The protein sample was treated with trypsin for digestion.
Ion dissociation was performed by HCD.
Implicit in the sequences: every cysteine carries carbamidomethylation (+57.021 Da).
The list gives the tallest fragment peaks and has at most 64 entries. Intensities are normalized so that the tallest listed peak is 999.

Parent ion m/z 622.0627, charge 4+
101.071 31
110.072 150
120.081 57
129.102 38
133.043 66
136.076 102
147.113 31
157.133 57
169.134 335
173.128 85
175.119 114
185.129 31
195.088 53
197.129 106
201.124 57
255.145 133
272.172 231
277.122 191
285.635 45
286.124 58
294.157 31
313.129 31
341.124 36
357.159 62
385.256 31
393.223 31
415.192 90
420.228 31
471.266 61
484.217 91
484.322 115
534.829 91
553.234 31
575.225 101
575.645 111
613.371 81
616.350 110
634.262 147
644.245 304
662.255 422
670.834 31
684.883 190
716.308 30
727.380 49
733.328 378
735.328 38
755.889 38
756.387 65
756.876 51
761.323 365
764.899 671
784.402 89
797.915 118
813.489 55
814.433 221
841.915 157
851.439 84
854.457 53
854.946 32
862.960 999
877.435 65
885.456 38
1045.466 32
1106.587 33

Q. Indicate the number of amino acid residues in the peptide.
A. Residue count: 21.

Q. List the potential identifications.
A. REECSVPVCGQDRVTVEVIPR
Confidence: 0.99
Other contenders: none in contention

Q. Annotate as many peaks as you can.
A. Imm-Q 101.071, Imm-C(cam) 133.043, int(VP-28) 169.134, int(VT-28) 173.128, y1 175.119, int(VP) 197.129, int(VT) 201.124, y2-17 255.145, y2 272.172, int(PVC) 357.159, y3 385.256, b3 415.192, y4 484.322, y9(2+) 534.829, b4 575.225, y15(3+) 575.645, y5 613.371, a5 634.262, b5-18 644.245, b5 662.255, y12(2+) 684.883, a6 733.328, y13-18(2+) 755.889, y13-17(2+) 756.387, b6 761.323, y13(2+) 764.899, y7 813.489, y14(2+) 814.433, y15(2+) 862.960

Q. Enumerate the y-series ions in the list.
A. y1, y2, y3, y4, y5, y7, y9, y12, y13, y14 and y15.